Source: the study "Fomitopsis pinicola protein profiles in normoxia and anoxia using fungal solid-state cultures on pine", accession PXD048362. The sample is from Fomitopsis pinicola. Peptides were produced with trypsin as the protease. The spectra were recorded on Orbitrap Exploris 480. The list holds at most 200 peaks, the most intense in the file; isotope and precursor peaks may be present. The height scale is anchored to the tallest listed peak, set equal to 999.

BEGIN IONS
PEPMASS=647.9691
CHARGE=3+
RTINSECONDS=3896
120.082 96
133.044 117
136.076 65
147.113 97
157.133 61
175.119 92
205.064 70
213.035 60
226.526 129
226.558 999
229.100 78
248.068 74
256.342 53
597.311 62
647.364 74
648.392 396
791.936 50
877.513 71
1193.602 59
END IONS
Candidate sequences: {"SC(cam)C(cam)PMINAMANHGILPR": "weak", "SC(cam)C(cam)PMLNAMANHGILPR": "very weak"}
I/L variants: identical fragment masses.
Precursor neutral mass: 1940.885 Da
Fragment matches for the leading candidate: 133.044 [C(cam) immonium], 175.119 [y1], 248.068 [b2], 597.311 [y11++], 877.513 [y8], 1193.602 [y11]